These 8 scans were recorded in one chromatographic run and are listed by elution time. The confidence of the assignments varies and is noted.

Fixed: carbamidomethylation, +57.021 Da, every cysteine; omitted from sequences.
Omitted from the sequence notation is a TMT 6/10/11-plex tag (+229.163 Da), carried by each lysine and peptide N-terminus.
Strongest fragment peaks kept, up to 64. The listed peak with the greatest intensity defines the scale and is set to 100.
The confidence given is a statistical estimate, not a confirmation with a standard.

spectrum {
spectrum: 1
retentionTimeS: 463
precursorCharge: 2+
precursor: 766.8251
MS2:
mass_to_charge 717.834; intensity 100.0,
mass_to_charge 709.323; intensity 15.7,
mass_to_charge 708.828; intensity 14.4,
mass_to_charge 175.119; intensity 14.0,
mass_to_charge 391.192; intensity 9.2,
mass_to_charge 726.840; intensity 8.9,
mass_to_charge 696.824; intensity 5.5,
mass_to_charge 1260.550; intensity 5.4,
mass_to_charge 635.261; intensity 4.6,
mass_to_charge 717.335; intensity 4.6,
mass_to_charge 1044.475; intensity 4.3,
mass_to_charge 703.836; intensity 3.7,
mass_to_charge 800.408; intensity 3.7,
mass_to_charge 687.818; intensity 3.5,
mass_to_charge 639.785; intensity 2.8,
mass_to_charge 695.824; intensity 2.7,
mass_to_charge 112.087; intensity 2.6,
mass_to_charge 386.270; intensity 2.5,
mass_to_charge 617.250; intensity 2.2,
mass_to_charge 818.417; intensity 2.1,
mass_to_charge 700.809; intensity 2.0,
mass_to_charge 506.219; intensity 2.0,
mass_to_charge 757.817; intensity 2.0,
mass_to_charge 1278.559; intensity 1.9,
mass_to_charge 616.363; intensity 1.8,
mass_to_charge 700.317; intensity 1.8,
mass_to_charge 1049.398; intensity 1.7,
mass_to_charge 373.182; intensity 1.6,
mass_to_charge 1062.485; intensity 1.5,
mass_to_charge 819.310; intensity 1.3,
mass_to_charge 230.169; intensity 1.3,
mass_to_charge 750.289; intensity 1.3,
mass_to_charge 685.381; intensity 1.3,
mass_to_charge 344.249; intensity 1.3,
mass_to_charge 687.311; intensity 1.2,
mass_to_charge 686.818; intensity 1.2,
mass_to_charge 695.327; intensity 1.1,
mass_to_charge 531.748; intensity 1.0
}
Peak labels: y_1 +R at 175.119 | y_3 +TD at 391.192 | y_4 +D at 506.219 | y_5 +E at 635.261 | y_6 +D at 750.289 | b_1 +R at 386.270 | b_3 +TE at 616.363 | y_3-H2O at 373.182 | y_5-H2O at 617.250 | y_7-H3PO4 at 819.310 | y_9-H3PO4 at 1049.398 | b_4-H3PO4 at 685.381 | b_5-H3PO4 at 800.408 | b_7-H3PO4 at 1044.475 | b_9-H3PO4 at 1260.550 | precursor-H3PO4(2+) at 717.834 | precursor-H2O(2+) at 757.817 | imm. R-NH3 at 112.087 | intact tag at 230.169
Candidate: RTES(+79.97)DEDTDR
Estimated probability: 0.98
Other possibilities: n/a
Chemical formula: C53[13C]4H95N17[15N]O29P; Intensity explained: 68%; Protein match: Surfeit locus protein 2 (surf2, Q6DC16)

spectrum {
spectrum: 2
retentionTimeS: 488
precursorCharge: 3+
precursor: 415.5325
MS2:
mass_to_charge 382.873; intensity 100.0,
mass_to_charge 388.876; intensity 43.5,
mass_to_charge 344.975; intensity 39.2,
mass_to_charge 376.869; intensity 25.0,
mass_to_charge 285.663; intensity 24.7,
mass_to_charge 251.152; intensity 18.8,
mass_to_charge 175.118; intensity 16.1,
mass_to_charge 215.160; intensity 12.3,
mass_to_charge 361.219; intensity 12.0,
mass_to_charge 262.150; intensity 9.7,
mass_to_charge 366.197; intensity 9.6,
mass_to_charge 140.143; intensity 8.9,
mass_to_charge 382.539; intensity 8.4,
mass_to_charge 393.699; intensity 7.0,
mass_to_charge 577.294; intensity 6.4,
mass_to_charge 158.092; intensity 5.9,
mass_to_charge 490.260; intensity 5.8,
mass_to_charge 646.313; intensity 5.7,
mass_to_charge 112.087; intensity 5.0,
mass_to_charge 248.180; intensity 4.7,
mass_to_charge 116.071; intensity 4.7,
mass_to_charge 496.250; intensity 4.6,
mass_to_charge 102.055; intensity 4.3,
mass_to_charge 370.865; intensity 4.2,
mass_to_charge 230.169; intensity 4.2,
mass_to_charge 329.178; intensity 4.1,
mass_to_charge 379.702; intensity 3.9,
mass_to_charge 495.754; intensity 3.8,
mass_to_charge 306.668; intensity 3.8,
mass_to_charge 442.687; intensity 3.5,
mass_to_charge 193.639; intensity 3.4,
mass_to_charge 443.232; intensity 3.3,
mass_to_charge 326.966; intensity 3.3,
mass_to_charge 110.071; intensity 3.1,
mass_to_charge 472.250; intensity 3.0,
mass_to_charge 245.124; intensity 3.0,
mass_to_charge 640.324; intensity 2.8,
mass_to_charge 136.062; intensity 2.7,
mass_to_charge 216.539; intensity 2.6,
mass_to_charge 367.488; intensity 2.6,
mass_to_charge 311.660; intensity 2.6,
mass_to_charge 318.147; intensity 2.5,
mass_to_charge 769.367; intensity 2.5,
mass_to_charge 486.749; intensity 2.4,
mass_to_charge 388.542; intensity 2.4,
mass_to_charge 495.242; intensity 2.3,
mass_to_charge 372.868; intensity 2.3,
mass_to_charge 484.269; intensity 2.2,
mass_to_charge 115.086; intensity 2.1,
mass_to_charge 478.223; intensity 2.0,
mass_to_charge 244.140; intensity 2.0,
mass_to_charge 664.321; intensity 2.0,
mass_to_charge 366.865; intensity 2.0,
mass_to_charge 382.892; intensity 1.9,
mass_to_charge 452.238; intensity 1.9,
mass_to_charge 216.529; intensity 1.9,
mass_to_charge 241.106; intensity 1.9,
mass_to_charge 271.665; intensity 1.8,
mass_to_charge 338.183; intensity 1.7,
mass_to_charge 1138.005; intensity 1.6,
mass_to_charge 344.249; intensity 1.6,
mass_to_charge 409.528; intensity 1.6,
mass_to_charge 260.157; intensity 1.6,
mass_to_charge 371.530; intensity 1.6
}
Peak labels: y_1 +R at 175.118 | y_2 +S at 262.150 | y_3 +V at 361.219 | y_4 +E at 490.260 | y_5 +S at 577.294 | b_1(2+) +R at 193.639 | b_2(2+) +D at 251.152 | b_5(2+) +S(+79.97)SE at 442.687 | y_1-NH3 at 158.092 | y_2-H2O at 244.140 | y_2-NH3 at 245.124 | y_4-H2O at 472.250 | y_6-H3PO4 at 646.313 | b_2-NH3 at 484.269 | b_3-H3PO4(2+) at 285.663 | b_4-H3PO4(2+) at 329.178 | b_5-H3PO4(2+) at 393.699 | b_6-H3PO4(2+) at 443.232 | b_7-H3PO4(2+) at 486.749 | precursor-H3PO4(3+) at 382.873 | precursor-H2O(3+) at 409.528 | imm. E at 102.055 | imm. R-NH3 at 112.087 | intact tag at 230.169
Candidate: RDS(+79.97)SEVSR
Estimated probability: 0.99
Other possibilities: n/a
Chemical formula: C43[13C]4H83N15[15N]O21P; Intensity explained: 52%; Protein match: Integrator complex subunit 1 (ints1, A0ACD6B7E6)

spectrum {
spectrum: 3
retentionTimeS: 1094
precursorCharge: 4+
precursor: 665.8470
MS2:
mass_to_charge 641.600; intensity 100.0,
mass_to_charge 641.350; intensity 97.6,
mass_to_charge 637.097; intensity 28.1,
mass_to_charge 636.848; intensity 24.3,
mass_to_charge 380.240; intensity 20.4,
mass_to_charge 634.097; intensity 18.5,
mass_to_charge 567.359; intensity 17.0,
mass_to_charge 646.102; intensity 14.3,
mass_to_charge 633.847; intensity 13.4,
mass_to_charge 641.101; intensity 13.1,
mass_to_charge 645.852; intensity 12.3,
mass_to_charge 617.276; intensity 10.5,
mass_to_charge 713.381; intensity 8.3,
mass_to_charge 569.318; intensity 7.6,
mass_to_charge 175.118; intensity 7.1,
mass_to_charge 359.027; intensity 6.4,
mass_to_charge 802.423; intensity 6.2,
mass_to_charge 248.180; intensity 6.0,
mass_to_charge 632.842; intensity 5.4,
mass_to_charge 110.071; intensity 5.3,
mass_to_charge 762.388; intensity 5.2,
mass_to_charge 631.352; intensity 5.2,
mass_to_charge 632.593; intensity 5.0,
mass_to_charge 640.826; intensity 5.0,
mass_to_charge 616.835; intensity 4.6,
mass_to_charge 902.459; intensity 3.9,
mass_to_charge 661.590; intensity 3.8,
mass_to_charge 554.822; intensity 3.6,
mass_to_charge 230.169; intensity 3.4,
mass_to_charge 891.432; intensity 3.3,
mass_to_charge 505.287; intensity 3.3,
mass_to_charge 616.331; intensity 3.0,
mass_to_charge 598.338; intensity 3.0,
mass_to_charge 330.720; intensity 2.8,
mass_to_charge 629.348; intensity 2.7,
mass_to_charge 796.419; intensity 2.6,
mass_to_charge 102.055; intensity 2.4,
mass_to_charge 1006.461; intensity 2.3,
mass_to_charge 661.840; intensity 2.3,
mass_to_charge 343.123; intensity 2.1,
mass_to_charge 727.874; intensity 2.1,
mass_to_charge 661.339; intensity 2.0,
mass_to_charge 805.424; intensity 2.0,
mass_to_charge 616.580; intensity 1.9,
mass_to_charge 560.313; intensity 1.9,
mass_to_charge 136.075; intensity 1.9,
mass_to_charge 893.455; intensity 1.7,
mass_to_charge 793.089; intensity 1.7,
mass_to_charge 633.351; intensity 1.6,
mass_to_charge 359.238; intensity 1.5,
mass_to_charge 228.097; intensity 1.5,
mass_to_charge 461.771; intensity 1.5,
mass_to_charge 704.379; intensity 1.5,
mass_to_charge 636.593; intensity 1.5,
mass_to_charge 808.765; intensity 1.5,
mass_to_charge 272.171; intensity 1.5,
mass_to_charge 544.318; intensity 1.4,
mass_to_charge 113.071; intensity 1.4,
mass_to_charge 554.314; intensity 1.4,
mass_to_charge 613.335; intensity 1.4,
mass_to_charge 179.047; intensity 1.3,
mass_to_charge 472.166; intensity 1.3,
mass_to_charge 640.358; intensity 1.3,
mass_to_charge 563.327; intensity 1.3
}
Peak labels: y_1 +R at 175.118 | y_3(2+) +QK at 330.720 | b_3(2+) +KGD at 380.240 | b_4(2+) +Y at 461.771 | b_5(2+) +S at 505.287 | b_6(2+) +V at 554.822 | b_7(2+) +S at 598.338 | b_9(2+) +TE at 713.381 | b_11(2+) +PS at 805.424 | y_8-H3PO4(2+) at 569.318 | y_11-H3PO4(2+) at 727.874 | y_14-H3PO4(2+) at 902.459 | b_9-H2O(2+) at 704.379 | b_11-H2O(2+) at 796.419 | precursor-H3PO4(4+) at 641.350 | precursor-H2O(4+) at 661.339 | precursor-NH3(4+) at 661.590 | imm. E at 102.055 | imm. H at 110.071 | imm. Y at 136.075 | intact tag at 230.169 | precursor-H3PO4(4+) 13C at 641.600 | precursor-NH3(4+) 13C at 661.840
Candidate: KGDYSVSTEPSHSS(+79.97)QKR
Estimated probability: 0.40
Other possibilities: KGDYSVSTEPSHS(+79.97)SQKR (0.35); KGDYSVSTEPS(+79.97)HSSQKR (0.25)
The peaks do not settle the modification site.
Protein match: Adhesion G protein-coupled receptor E5 (adgre5b.2, R4GDT3)

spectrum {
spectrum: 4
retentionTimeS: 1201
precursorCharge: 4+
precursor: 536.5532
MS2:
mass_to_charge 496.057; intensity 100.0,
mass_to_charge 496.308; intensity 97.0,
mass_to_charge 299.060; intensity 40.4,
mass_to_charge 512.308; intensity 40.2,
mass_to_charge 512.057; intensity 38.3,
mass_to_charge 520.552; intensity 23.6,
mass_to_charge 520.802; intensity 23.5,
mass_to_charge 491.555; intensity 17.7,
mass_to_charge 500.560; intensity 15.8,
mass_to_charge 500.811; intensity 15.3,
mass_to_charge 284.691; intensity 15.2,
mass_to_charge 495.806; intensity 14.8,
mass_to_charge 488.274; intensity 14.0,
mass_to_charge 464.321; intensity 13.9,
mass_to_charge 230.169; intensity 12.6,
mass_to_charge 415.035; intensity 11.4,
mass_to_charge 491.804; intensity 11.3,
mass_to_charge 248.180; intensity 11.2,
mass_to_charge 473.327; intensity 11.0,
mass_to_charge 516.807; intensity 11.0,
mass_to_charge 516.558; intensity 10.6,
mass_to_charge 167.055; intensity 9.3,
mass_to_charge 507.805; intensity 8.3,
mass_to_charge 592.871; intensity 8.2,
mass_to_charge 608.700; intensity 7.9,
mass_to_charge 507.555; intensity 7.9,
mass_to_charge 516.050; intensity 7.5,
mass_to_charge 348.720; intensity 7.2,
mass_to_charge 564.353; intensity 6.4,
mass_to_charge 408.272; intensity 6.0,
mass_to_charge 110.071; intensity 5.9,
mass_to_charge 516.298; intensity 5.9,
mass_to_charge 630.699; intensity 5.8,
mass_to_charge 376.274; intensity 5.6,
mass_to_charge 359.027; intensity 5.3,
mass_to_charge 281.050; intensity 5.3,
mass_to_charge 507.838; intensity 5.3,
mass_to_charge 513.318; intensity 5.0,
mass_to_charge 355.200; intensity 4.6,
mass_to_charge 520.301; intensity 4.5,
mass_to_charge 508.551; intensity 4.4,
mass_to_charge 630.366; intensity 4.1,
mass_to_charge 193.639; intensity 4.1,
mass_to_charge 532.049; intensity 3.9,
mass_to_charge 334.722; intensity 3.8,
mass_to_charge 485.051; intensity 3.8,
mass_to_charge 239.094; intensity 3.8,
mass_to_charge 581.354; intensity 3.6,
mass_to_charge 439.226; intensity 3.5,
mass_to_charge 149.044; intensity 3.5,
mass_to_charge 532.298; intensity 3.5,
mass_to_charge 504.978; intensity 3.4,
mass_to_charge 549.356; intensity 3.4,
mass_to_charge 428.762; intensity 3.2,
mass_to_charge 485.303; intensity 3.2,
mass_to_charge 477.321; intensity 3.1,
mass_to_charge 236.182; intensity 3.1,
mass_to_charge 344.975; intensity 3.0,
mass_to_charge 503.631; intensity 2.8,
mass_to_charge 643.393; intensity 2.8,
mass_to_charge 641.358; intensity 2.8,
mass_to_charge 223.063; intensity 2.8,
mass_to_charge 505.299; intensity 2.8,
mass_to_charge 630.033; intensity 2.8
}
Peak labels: y_1 +K at 376.274 | y_2 +P at 473.327 | y_4(2+) +PK at 464.321 | y_5(2+) +S at 507.838 | y_6(2+) +M(+15.99) at 581.354 | b_1(2+) +R at 193.639 | y_6-CH4SO(2+) at 549.356 | b_3-H3PO4(2+) at 284.691 | b_4-H3PO4(2+) at 348.720 | b_5-H2O(2+) at 439.226 | precursor-H3PO4(4+) at 512.057 | precursor-CH4SO(4+) at 520.552 | precursor-H2O(4+) at 532.049 | precursor-NH3(4+) at 532.298 | intact tag at 230.169 | precursor-H3PO4(4+) 13C at 512.308 | precursor-CH4SO(4+) 13C at 520.802
Candidate: RIS(+79.97)QTSM(+15.99)SPKPK
Estimated probability: 0.98
Other possibilities: n/a
Chemical formula: C81[13C]12H163N21[15N]3O28PS; Intensity explained: 29%; Protein match: Epidermal growth factor receptor substrate 15-like 1 isoform X1 (eps15l1b, A0AC58I0W2)

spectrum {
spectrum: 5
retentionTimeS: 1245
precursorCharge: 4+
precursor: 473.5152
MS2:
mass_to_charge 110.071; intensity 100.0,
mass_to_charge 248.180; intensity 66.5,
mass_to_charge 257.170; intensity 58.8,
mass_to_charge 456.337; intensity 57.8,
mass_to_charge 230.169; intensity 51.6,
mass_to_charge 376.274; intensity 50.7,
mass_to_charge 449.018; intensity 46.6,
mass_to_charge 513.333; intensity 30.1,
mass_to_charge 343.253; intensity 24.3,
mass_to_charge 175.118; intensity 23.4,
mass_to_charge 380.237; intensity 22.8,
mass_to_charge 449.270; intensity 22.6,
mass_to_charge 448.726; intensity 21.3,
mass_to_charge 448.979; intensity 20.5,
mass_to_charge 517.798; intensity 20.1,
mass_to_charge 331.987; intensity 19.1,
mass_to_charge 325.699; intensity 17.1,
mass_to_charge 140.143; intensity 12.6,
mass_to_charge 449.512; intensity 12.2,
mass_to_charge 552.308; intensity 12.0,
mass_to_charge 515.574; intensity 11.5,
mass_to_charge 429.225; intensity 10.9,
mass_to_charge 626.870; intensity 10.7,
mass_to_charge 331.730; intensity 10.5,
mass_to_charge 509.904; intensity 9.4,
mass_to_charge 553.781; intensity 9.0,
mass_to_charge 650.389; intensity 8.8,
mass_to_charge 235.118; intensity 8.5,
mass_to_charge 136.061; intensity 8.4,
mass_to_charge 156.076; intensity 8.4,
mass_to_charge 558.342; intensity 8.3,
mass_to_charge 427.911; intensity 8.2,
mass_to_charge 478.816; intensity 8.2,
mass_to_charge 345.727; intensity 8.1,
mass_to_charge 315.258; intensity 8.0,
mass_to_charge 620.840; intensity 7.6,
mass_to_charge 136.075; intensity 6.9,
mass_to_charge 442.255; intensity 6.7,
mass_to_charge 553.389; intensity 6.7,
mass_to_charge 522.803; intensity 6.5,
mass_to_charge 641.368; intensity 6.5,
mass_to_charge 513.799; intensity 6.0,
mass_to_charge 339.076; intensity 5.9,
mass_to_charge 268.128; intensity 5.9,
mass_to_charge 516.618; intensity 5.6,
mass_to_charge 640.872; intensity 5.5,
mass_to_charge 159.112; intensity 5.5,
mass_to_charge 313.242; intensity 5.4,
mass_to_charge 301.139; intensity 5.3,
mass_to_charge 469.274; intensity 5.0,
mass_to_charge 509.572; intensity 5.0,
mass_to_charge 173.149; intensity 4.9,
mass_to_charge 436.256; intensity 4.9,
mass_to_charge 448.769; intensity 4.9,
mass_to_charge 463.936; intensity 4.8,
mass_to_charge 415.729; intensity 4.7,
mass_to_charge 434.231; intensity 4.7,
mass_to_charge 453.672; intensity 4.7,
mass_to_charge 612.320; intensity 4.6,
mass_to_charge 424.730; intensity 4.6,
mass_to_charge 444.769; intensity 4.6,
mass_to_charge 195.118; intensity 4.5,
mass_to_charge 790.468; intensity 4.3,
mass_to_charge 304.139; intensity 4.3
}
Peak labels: y_1 +K at 376.274 | y_2 +H at 513.333 | y_2(2+) at 257.170 | y_3 +H at 650.389 | y_3(2+) at 325.699 | y_6(2+) +STV at 469.274 | y_7(2+) +P at 517.798 | b_1 +I at 343.253 | b_2 +I at 456.337 | b_3 +P at 553.389 | b_4(2+) +H at 345.727 | b_5(2+) +S(+79.97) at 429.225 | y_8-H3PO4(2+) at 552.308 | y_9-H3PO4(2+) at 620.840 | b_5-H3PO4(2+) at 380.237 | b_8-H3PO4(2+) at 522.803 | b_9-H2O(2+) at 612.320 | b_10-H3PO4(2+) at 640.872 | a_1 at 315.258 | precursor-H3PO4(4+) at 449.018 | internal-PH at 235.118 | imm. H at 110.071 | intact tag at 230.169 | precursor-H3PO4(4+) 13C at 449.270 | b_10-H3PO4(2+) 13C at 641.368
Candidate: IIPHS(+79.97)PSTVHHK
Estimated probability: 0.99
Other possibilities: n/a
Chemical formula: C77[13C]8H138N21[15N]2O23P; Intensity explained: 61%; Protein match: SH2 domain-containing protein 3C isoform X2 (sh2d3ca, A0A8M2B1Q0)

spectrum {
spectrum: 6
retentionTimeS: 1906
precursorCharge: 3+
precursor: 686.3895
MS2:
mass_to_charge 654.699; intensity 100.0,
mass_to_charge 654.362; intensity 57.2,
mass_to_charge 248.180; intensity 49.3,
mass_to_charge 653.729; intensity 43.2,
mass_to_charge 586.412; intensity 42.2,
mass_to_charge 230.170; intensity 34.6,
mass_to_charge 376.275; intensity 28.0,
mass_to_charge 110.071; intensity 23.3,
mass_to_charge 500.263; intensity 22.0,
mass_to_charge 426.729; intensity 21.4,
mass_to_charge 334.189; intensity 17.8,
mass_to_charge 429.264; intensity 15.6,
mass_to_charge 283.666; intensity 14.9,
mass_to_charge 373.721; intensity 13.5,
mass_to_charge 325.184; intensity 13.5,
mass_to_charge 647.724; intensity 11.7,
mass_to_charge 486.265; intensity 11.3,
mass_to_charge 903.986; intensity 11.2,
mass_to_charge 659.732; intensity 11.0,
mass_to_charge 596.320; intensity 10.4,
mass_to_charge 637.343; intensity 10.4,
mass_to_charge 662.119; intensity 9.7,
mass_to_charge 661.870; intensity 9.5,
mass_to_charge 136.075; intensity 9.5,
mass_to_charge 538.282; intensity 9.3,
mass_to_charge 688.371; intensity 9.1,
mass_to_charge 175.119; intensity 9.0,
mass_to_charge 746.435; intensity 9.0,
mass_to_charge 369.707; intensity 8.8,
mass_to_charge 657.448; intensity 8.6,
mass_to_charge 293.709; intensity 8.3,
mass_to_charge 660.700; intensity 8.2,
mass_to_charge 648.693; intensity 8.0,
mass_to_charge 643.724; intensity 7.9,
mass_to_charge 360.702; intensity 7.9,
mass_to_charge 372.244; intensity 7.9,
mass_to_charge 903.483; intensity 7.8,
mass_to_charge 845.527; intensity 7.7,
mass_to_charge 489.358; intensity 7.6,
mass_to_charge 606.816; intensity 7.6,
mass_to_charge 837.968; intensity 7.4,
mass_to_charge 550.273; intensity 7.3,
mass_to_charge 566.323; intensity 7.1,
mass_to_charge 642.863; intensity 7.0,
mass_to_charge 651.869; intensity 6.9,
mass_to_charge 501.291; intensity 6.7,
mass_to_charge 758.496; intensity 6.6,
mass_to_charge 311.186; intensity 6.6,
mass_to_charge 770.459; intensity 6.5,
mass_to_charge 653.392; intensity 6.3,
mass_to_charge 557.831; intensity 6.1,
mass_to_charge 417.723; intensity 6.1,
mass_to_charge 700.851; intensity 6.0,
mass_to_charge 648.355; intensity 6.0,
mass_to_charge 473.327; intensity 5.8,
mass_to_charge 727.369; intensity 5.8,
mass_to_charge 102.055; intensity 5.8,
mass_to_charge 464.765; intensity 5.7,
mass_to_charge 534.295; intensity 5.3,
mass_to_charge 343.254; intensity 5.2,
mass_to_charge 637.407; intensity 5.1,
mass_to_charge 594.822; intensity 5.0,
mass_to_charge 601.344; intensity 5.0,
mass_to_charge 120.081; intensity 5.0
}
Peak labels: y_1 +K at 376.275 | y_2 +L at 489.358 | y_3 +P at 586.412 | y_3(2+) at 293.709 | y_4 +A at 657.448 | y_5 +T at 758.496 | y_6 +S at 845.527 | b_5(2+) at 550.273 | b_6(2+) +L at 606.816 | b_8(2+) +ST at 700.851 | b_3-H3PO4(2+) at 372.244 | b_5-H3PO4(2+) at 501.291 | b_6-H3PO4(2+) at 557.831 | b_7-H3PO4(2+) at 601.344 | b_8-H3PO4(2+) at 651.869 | b_9-H2O(2+) at 727.369 | precursor-H3PO4(3+) at 653.729 | imm. E at 102.055 | intact tag at 230.170
Candidate: KSS(+79.97)EELSTAPLK
Estimated probability: 0.75
Other possibilities: KS(+79.97)SEELSTAPLK (0.25)
The peaks do not settle the modification site.
Protein match: Rho guanine nucleotide exchange factor 17 isoform X1 (arhgef17, A0AC58HW97)

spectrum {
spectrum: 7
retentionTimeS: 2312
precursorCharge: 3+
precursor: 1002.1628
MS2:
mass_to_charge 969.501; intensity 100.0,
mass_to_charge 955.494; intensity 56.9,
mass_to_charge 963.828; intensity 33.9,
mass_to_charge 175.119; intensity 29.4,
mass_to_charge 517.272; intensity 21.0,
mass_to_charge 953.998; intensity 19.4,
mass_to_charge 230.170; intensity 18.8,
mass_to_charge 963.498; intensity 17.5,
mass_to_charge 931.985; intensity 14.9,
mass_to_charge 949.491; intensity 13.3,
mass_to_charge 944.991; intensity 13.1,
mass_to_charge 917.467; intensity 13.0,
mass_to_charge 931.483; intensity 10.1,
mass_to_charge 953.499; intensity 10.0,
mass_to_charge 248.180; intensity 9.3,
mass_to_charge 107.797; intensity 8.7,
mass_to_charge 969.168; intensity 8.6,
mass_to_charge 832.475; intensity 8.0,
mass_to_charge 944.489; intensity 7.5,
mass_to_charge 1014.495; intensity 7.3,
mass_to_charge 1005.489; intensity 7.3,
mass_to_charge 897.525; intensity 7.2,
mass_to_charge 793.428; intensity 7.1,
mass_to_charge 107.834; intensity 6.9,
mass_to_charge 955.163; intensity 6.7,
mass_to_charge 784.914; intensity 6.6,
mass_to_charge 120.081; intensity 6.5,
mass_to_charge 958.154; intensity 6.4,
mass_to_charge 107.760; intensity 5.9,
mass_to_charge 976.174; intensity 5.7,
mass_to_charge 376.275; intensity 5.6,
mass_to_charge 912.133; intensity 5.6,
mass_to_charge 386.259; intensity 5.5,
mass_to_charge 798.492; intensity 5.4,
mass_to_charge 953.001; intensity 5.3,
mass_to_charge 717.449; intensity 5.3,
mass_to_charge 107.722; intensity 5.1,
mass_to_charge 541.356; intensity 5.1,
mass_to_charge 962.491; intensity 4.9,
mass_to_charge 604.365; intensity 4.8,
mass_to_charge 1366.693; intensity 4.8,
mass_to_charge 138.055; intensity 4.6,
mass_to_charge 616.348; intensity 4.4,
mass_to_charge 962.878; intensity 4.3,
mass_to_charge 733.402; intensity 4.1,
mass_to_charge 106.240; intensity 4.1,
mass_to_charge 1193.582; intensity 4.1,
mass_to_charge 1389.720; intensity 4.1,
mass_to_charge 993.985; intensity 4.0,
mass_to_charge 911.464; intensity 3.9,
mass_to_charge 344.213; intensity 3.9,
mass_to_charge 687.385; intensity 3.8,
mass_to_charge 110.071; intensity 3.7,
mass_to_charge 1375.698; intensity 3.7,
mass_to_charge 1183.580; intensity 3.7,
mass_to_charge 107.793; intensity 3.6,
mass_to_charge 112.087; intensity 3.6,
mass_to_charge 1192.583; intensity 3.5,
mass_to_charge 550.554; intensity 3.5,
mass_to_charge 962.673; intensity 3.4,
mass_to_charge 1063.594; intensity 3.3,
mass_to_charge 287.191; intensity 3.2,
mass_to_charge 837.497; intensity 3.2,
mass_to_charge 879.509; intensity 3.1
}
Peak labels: y_1 +R at 175.119 | y_4 +PIR at 541.356 | y_7 +LNE at 897.525 | b_1 +G at 287.191 | b_2 +V at 386.259 | b_4 +TE at 616.348 | b_5 +A at 687.385 | b_12(2+) at 784.914 | y_7-H2O at 879.509 | b_16-H3PO4(2+) at 1005.489 | b_19-H3PO4(2+) at 1183.580 | b_22-H3PO4(2+) at 1366.693 | precursor-H3PO4(3+) at 969.501 | imm. R-NH3 at 112.087 | imm. F at 120.081 | intact tag at 230.170
Candidate: GVTEAIQSFSYRS(+79.97)QEDLNEPIRR
Estimated probability: 0.50
Other possibilities: GVTEAIQS(+79.97)FSYRSQEDLNEPIRR (0.25); GVTEAIQSFS(+79.97)YRSQEDLNEPIRR (0.10)
The peaks do not settle the modification site.
Protein match: CLIP-associating protein 1a isoform X1 (clasp1a, A0AB32TUP5)

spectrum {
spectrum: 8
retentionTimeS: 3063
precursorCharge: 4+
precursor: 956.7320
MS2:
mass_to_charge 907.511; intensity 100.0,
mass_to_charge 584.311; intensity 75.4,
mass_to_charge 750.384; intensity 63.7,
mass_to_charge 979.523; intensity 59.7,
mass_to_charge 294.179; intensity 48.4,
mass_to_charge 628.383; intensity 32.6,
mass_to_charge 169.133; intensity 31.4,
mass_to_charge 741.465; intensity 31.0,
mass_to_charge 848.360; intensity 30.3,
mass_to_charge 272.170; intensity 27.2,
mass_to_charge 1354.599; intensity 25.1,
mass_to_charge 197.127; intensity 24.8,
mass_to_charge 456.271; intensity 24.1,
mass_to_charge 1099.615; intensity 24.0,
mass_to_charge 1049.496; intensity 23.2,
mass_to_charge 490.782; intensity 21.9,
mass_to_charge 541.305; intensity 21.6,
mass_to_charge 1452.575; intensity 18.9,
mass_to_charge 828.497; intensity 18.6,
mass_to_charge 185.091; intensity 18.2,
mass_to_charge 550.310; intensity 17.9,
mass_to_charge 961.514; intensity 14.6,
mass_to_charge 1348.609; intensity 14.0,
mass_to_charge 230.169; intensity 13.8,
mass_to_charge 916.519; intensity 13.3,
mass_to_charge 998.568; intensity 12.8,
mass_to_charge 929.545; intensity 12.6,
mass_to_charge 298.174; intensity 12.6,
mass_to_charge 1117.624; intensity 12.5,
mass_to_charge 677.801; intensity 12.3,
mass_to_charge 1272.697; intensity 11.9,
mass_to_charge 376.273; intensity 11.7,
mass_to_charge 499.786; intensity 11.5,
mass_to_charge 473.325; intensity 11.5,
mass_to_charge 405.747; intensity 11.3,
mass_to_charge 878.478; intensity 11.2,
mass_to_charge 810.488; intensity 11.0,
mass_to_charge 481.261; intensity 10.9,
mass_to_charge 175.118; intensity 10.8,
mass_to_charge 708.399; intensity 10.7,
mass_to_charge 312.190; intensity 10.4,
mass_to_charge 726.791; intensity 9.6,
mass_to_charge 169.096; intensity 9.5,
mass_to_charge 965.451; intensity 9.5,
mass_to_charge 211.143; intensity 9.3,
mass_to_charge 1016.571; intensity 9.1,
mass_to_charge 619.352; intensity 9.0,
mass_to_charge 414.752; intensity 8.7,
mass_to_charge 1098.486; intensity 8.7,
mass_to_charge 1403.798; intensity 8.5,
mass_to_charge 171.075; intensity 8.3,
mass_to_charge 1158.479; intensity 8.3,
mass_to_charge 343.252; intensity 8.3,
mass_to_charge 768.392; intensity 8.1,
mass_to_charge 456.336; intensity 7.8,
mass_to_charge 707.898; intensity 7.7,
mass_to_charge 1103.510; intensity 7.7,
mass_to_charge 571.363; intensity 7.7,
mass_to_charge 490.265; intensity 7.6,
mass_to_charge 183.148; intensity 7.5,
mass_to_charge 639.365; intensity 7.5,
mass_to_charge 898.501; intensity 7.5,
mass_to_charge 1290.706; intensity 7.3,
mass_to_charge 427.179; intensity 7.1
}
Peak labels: y_1 +R at 175.118 | y_5 at 584.311 | y_7 +PS(+79.97) at 848.360 | y_19(2+) at 1098.486 | b_1 +I at 343.252 | b_2 +I at 456.336 | b_4 +GD at 628.383 | b_5 +I at 741.465 | b_6 +S at 828.497 | b_7 +T at 929.545 | b_8 +S at 1016.571 | b_9 +T at 1117.624 | y_7-H3PO4 at 750.384 | y_10-H3PO4 at 1103.510 | y_17-H3PO4(2+) at 965.451 | y_19-H3PO4(2+) at 1049.496 | b_6-H2O at 810.488 | b_8-H2O at 998.568 | b_9-H2O at 1099.615 | internal-PVP at 294.179 | internal-TPV at 298.174 | internal-PVDD at 427.179 | intact tag at 230.169
Candidate: IIGDISTSTITTPVPAPVDDTWIHTDPS(+79.97)PPSQR
Estimated probability: 0.90
Other possibilities: n/a
Chemical formula: C163[13C]4H265N41[15N]O58P; Intensity explained: 42%; Protein match: dynamin GTPase (dnm2b, Q6P122)

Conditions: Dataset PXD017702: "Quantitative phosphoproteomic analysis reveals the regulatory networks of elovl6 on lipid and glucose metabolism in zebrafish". Organism(s): Danio rerio. Sample details: material: liver; extract: IMAC phosphopeptide enrichment; tmt mix: wild type and elovl6 knockout livers. The protein sample was treated with trypsin for digestion. Instrument: Q Exactive Plus, HCD.